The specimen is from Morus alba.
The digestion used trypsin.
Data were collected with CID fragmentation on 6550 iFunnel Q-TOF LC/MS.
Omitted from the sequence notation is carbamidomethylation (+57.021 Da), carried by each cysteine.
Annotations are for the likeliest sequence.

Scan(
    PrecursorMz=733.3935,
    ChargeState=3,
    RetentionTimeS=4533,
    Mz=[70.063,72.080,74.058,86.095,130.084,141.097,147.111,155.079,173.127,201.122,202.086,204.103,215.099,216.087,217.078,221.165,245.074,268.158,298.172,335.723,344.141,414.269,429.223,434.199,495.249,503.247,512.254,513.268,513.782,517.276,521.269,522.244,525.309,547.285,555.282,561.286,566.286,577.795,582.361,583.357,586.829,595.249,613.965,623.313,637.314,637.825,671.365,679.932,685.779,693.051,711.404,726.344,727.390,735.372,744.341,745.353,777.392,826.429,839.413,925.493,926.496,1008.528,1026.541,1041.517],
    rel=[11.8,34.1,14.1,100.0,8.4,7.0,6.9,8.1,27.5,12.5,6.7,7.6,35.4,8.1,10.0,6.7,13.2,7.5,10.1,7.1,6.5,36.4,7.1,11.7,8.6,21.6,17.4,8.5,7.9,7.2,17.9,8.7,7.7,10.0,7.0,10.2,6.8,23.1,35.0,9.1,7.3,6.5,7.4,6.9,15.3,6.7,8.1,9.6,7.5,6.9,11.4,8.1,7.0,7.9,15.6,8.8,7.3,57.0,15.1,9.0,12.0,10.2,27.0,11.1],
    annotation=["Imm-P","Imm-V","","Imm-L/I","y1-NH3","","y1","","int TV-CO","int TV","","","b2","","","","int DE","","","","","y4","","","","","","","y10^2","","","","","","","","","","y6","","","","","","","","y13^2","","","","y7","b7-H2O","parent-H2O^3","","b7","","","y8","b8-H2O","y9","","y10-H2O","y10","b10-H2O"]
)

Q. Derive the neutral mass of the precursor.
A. 2197.159 Da, which is the difference m/z − 1.00728 multiplied by 3.

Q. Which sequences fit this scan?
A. VDTNSNLLTTITVDEPAPGLK
How sure: 0.99
Alternatives: -